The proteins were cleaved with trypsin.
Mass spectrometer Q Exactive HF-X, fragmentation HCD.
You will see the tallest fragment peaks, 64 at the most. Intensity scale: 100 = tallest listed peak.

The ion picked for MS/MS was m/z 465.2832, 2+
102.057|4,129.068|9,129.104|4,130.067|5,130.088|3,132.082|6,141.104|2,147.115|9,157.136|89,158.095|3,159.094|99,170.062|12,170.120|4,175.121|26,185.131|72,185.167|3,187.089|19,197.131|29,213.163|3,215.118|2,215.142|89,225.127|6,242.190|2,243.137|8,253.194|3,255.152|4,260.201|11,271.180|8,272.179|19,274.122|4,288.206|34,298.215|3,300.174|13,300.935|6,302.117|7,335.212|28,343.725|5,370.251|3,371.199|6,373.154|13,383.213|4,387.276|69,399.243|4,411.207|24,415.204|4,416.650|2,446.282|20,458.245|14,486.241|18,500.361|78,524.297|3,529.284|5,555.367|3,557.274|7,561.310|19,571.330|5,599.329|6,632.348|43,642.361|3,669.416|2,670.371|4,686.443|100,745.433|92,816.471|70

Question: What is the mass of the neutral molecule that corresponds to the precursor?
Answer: With 1.00728 as the proton mass, (m/z − 1.00728) × 2 = 928.552 Da.

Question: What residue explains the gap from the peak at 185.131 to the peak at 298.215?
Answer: The gap is 113.084, which matches leucine or isoleucine (L/I), residue mass 113.084.

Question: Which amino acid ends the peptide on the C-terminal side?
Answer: K, that is, lysine.

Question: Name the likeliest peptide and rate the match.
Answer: IALADWLK - 0.99

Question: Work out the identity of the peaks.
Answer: 147.115 y1 +K, 260.201 y2 +L, 446.282 y3 +W, 561.310 y4 +D, 632.348 y5 +A, 745.433 y6 +L, 816.471 y7 +A, 185.131 b2 +IA, 298.215 b3 +L, 129.104 y1-H2O, 130.088 y1-NH3, 242.190 y2-H2O, 157.136 a2, 272.179 int(WL-CO), 274.122 int(DW-CO), 300.174 int(WL), 302.117 int(DW), 371.199 int(ALAD), 373.154 int(ADW), 415.204 int(DWL), 486.241 int(LADW), 159.094 imm. W